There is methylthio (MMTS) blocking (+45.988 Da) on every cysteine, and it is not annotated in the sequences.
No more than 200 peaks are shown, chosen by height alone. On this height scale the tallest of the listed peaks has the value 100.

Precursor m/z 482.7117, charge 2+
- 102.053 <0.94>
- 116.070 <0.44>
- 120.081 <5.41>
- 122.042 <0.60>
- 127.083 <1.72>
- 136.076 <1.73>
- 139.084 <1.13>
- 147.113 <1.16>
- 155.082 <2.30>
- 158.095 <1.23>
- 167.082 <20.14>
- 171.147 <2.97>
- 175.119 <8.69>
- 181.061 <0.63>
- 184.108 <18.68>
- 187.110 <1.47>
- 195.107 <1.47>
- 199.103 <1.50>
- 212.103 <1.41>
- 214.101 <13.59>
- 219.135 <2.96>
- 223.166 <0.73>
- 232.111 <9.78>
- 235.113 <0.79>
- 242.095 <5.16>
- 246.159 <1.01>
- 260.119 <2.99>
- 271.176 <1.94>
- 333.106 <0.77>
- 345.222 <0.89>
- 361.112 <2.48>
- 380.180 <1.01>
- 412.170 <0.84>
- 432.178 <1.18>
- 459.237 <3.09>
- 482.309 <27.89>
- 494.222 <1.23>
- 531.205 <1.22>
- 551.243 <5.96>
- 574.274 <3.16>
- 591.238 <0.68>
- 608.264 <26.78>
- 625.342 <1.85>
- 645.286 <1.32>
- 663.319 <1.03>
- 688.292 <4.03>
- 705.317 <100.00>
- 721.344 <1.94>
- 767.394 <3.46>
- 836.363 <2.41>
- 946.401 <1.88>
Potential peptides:
#1 QMPGGCVAR [almost certain]
Formula: C37H65N13O11S3 | Precursor mass error: -0.0 ppm | Explained intensity: 56% | Bonds covered: 8 of 8 | Protein match: Guanylate cyclase (EOD39_8564, A0A662YZ26) | Observed mass: 963.409 Da | Cleavage: one end was not made by the enzyme | Order not shown by the fragments: none
Fragment ions:
ion	m/z
internal PG	155.08
y1-NH3+	158.10
y1+	175.12
internal PGG	212.10
a2+	232.11
b2-H2O+	242.10
y2+	246.16
y3+	345.22
y4+	494.22
internal PGGCVA	531.21
y5+	551.24
y6-NH3+	591.24
y6+	608.26
y7-NH3+	688.29
y7+	705.32
y8+	836.36

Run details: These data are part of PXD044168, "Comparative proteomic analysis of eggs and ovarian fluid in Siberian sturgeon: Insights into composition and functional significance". Sample: Acipenser baerii. Comparative proteomic study of eggs and ovarian fluid collected from the same five hormonally stimulated Siberian sturgeon females in the spawning season. The aim was to characterise the protein composition of both materials and identify differentially abundant proteins and their functions. Cleavage enzyme: trypsin. Run on Orbitrap Exploris 480.